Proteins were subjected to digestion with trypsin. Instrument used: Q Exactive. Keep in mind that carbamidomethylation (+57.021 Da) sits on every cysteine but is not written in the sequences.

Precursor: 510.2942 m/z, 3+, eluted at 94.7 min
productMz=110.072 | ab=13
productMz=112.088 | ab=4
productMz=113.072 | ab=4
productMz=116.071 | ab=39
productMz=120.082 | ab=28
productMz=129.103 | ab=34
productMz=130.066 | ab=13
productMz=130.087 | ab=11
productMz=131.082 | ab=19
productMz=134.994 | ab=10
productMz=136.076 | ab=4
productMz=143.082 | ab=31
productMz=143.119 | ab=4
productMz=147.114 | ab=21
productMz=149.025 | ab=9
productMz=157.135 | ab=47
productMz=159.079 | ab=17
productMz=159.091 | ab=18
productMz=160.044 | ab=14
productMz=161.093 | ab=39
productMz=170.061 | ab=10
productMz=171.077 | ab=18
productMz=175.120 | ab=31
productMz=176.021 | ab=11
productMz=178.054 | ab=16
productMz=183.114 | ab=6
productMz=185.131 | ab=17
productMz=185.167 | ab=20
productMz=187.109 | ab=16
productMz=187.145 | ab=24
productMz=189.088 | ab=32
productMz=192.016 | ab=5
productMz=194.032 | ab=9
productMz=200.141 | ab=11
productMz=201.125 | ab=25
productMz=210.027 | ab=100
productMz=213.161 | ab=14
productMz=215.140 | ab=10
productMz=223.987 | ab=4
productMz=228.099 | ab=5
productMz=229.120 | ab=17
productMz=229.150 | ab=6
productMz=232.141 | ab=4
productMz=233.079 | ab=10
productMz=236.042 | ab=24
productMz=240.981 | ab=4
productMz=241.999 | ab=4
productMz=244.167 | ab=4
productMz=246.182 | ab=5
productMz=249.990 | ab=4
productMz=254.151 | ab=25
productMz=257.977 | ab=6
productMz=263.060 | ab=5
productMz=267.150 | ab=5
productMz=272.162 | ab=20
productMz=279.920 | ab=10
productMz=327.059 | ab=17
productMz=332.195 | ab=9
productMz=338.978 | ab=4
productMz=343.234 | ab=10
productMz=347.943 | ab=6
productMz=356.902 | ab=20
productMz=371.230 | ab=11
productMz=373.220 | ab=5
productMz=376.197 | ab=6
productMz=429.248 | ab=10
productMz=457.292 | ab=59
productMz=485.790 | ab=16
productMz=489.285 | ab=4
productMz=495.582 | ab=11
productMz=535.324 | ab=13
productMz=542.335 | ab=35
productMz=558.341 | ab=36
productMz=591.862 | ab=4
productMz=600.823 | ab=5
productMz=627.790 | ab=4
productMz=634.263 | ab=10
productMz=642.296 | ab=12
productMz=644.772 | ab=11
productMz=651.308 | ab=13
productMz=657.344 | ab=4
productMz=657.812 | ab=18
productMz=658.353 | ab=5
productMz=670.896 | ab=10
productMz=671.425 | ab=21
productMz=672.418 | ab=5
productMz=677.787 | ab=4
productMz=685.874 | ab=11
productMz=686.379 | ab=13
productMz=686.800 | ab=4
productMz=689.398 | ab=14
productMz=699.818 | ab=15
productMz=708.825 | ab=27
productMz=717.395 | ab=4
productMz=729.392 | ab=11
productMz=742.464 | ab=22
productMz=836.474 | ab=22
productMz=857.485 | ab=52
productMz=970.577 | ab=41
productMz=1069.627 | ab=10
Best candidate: STGTLVLDALTPGKR (very high)
PTMs: none; Chemical formula: C66H117N19O22; Mass error: -0.8 ppm; Cleavages seen: 10 of 14; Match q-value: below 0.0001; Observed mass: 1527.861 Da; Order not fixed by the main ion series: S1-T2, G3-T4, P12-K14
Peak labels:
112.09 → R-NH3 immonium
161.09 → a2
171.08 → b2-H2O
175.12 → y1
189.09 → b2
228.10 → b3-H2O
229.15 → y4^2
254.15 → GTL-H2O internal
272.16 → GTL internal
371.23 → GTLV internal
429.25 → y8^2
457.29 → y4
485.79 → y9^2
535.32 → y10^2
558.34 → y5
591.86 → y11^2
670.90 → y13^2
671.43 → y6
742.46 → y7
857.49 → y8
970.58 → y9
1069.63 → y10